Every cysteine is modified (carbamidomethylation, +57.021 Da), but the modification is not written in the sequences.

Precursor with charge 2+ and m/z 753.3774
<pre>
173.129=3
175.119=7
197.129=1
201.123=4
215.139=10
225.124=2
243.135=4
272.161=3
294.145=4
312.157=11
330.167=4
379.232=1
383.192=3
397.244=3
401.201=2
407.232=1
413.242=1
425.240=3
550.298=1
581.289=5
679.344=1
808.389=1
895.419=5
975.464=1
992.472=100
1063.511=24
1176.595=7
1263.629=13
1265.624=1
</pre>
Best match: ELSLAPSEELFDR [99%]
PTMs: none
Calculated mass: 1504.7409 Da
Precursor error: -0.5 ppm
Share of listed intensity explained: 89%
Cleavages seen: 9 of 12
From protein: Glycine--tRNA ligase (LOC113494610, A0A7E5VKI3)
Precursor neutral mass: 1504.740 Da
Peak identities:
y8: 992.472
y9: 1063.511
y11: 1263.629
b3-H2O: 312.157
a2: 215.139
y10: 1176.595
y1: 175.119
y7: 895.419
b2: 243.135
b3: 330.167
LS internal: 201.123
b4-H2O: 425.240
LS-CO internal: 173.129
SLA internal: 272.161
b2-H2O: 225.124
y5: 679.344
y6: 808.389
y4: 550.298

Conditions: The study covers Spodoptera frugiperda and Trichoplusia ni. Recorded for this sample: strain: High Five; material: cells; extract: tryptic peptides, high pH reversed-phase prefractionated; method: MaxQuant Andromeda peak list, HCD FTMS. The enzyme used for digestion was trypsin. Fragments with a clear isotope pattern were recalculated as singly charged ions.